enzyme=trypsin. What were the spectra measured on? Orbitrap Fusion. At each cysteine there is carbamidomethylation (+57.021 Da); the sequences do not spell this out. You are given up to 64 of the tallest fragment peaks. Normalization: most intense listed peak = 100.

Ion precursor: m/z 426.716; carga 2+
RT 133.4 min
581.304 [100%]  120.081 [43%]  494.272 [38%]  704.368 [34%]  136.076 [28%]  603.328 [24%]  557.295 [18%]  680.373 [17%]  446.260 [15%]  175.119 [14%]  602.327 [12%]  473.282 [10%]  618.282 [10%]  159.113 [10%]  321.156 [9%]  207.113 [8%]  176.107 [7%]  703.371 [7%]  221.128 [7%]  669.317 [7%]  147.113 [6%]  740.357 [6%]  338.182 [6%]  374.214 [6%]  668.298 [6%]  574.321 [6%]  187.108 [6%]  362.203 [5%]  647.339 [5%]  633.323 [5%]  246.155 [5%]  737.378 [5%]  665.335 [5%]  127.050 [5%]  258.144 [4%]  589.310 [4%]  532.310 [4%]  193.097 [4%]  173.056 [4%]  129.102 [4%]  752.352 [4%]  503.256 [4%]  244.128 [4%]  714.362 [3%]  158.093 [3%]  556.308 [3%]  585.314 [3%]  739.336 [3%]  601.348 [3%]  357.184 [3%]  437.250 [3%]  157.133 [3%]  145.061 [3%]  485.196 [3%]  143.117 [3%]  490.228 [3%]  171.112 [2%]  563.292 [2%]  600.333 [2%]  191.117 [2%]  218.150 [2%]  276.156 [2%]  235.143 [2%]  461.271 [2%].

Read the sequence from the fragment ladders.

The neutral mass of the precursor (m/z 426.716, 2+) is 851.417 Da.

For the y series, read from the C-terminus and start from water plus a proton (19.018):
y1 175.119: +156.101 = R
y2 338.182: +163.063 = Y
y3 437.250: +99.068 = V
y4 494.272: +57.022 = G
y5 581.304: +87.032 = S
y6 680.373: +99.069 = V
Going from the last y ion to the whole peptide (MH+): 172.05 = tentatively D + G, order unknown

Together the steps give [172.05 Da]VSGVYR, with each open stretch written as its mass.

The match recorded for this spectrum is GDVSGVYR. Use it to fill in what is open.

Gap 172.05 -> GD (172.048)
The peptide's calculated mass is 851.414 Da.

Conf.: high
Peak assignments: 581.304 (y5), 494.272 (y4), 136.076 (imm Y), 680.373 (y6), 175.119 (y1), 321.156 (y2-NH3), 338.182 (y2), 173.056 (b2), 244.128 (a3), 158.093 (y1-NH3), 437.250 (y3), 145.061 (a2), 563.292 (y5-H2O)